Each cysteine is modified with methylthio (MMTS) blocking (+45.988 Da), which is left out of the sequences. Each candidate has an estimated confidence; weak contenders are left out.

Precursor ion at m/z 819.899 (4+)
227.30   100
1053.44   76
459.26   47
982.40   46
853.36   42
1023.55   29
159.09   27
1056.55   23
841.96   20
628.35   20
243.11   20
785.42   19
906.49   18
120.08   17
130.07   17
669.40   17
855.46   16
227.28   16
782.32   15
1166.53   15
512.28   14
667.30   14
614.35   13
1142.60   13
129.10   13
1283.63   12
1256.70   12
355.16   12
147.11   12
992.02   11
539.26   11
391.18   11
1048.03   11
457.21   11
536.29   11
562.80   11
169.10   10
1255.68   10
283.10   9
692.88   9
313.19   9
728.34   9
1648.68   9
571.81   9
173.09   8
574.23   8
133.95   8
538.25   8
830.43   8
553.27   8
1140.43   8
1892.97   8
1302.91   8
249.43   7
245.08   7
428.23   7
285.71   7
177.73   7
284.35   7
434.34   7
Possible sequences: {"KKIEDSIEQAIQWLEGNQLAEADEFEDK": 0.99}
Modified residues: none | Calculated monoisotopic mass: 3275.5834 Da | Share of listed intensity explained: 51% | Backbone bonds with an ion: 18 of 27 | Neutral mass: 3275.567 Da
Peak labels:
227.30   100 n/a
1053.44   76 y(9)
459.26   47 n/a
982.40   46 y(8)
853.36   42 y(7)
1023.55   29 n/a
159.09   27 immonium W
1056.55   23 n/a
841.96   20 b(14)++
628.35   20 b(11)++
243.11   20 internal NQ
785.42   19 b(13)++
906.49   18 b(15)++
120.08   17 immonium F
130.07   17 n/a
669.40   17 n/a
855.46   16 n/a
227.28   16 n/a
782.32   15 y(6)
1166.53   15 y(10)
512.28   14 n/a
667.30   14 y(5)
614.35   13 b(5)
1142.60   13 b(10)
129.10   13 b(2)++
1283.63   12 n/a
1256.70   12 b(11) 13C
355.16   12 n/a
147.11   12 y(1)
992.02   11 b(17)++
539.26   11 n/a
391.18   11 y(3)
1048.03   11 n/a
457.21   11 n/a
536.29   11 b(9)++
562.80   11 b(10)-H2O++
169.10   10 n/a
1255.68   10 b(11)
283.10   9 n/a
692.88   9 n/a
313.19   9 internal QAI
728.34   9 n/a
1648.68   9 n/a
571.81   9 b(10)++
173.09   8 n/a
574.23   8 n/a
133.95   8 n/a
538.25   8 y(4)
830.43   8 n/a
553.27   8 n/a
1140.43   8 n/a
1892.97   8 n/a
1302.91   8 n/a
249.43   7 n/a
245.08   7 internal ED
428.23   7 internal IQW
285.71   7 n/a
177.73   7 n/a
284.35   7 n/a
434.34   7 n/a

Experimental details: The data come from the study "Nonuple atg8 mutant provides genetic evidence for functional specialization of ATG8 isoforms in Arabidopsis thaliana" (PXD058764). Sampled organism(s): Arabidopsis thaliana. Conditions of this sample: strain: Col-0; material: seedlings, 7-day-old; extract: streptavidin pull-down of biotinylated proteins, on-bead trypsin digest. The digest was prepared with trypsin. Fragmentation was carried out by HCD, with Orbitrap Exploris 480 as the instrument.